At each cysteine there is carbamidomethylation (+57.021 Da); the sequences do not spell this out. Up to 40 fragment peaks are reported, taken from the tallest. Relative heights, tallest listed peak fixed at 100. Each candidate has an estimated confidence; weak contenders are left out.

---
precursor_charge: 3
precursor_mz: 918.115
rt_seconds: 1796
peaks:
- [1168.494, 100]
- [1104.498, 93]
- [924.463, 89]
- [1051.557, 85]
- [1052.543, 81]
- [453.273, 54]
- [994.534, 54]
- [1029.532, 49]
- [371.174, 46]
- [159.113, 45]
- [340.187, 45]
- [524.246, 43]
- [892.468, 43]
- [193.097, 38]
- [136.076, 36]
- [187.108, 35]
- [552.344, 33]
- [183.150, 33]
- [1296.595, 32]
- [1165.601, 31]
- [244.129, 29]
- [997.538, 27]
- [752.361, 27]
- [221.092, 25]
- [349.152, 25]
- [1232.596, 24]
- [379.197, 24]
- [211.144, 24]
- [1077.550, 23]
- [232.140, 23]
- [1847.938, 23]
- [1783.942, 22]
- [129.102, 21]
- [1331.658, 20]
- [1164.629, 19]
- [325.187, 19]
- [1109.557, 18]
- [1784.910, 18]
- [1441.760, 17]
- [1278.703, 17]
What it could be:
1. SVGYQCPIPIELVKPM(ox)GDIDYEGR, strong
PTMs: oxidation on M16 | Formula: C121H190N30O39S2 | Bond coverage: 10 of 23 | Observed mass: 2751.323 Da | Termini: one end was not made by the enzyme
Annotated peaks: y10 = 1168.494, y10-CH4SO = 1104.498, y16++ = 924.463, int(IPIE) = 453.273, y18++ = 1029.532, int(CPI) = 371.174, a2 = 159.113, int(PIE) = 340.187, y4 = 524.246, y16-CH4SO++ = 892.468, Y immonium = 136.076, b2 = 187.108, int(PIELV) = 552.344, y11 = 1296.595, b3 = 244.129, y18-CH4SO++ = 997.538, y6 = 752.361, int(GYQ) = 349.152, y11-CH4SO = 1232.596, y19-CH4SO++ = 1077.550, y2 = 232.140, y16 = 1847.938, y12-CH4SO = 1331.658, y19++ = 1109.557

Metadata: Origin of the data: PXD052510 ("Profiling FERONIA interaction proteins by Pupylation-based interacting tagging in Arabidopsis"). This one is from Arabidopsis thaliana. Anti-FLAG immunoprecipitation of pupylated proteins, SDS-PAGE, in-gel trypsin digestion, C18 tip cleanup; Easy-nLC 1200 C18 42-min gradient, Orbitrap Fusion Lumos DDA, label-free quantification in Proteome Discoverer 2.2. The sample: strain: Col-0; extract: anti-FLAG immunoprecipitation of pupylated proteins. Proteins were cut into peptides with trypsin. MS2 spectra: HCD, acquired on Orbitrap Fusion Lumos.